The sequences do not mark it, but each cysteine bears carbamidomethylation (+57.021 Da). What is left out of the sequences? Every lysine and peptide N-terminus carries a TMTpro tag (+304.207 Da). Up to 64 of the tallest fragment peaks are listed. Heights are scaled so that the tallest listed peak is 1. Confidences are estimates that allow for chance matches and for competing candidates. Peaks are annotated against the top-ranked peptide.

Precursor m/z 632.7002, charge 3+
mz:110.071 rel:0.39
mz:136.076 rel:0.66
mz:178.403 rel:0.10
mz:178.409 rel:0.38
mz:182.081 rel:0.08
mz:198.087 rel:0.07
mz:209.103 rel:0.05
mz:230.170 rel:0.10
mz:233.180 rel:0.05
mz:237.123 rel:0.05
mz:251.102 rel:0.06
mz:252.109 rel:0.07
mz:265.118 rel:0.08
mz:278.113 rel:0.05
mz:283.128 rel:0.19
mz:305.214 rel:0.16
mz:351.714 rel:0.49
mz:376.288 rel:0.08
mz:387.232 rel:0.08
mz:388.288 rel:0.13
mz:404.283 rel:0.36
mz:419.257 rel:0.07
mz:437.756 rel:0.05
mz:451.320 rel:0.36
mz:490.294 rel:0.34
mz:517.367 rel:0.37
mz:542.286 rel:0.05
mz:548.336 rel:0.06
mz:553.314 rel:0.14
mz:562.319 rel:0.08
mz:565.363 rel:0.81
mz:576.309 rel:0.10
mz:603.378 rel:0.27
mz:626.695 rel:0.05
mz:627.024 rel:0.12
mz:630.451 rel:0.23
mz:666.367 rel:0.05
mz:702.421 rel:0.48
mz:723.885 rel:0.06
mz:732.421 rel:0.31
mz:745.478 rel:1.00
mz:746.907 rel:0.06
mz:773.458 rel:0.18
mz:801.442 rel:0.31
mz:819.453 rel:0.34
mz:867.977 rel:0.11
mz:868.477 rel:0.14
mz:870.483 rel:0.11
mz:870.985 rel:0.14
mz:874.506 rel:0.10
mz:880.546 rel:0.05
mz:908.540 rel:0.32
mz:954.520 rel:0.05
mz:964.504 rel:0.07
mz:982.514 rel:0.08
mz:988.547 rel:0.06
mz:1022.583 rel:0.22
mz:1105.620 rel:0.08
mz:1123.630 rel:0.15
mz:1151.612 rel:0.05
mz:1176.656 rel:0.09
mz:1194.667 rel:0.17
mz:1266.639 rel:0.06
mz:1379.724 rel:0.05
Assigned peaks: y1 (451.320); y2 (565.363); y3 (702.421); y3++ (351.714); y4 (773.458); y4++ (387.232); y5 (874.506); y5++ (437.756); y6 (988.547); y7 (1151.612); y7++ (576.309); y8 (1266.639); y9 (1379.724); y10++ (746.907); b1 (404.283); b2 (517.367); b3 (630.451); b4 (745.478); b5 (908.540); b6 (1022.583); b7 (1123.630); b8 (1194.667); b9++ (666.367); y2-NH3 (548.336); b7-H2O (1105.620); b8-H2O (1176.656); a1 (376.288); a5 (880.546); prec-H2O+++ (626.695); prec-NH3+++ (627.024); int(AH) (209.103); int(HN) (252.109); int(YN) (278.113); imm H (110.071); imm Y (136.076); intact tag (305.214)
Ranking: {"VILDYNTAHNK": "very strong"}
Mods: only the fixed ones | Calculated mass: 1895.0762 Da | Error: +1.4 ppm | Cleavages seen: 10 of 10 | From protein: E3 ubiquitin/ISG15 ligase TRIM25 (TRIM25, Q14258) | Location: 459-469 | Residues the ladder does not order: none

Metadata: Organism(s): Homo sapiens. The protein sample was treated with trypsin for digestion. The measurements used Orbitrap Fusion Lumos as the mass spectrometer and HCD for fragmentation.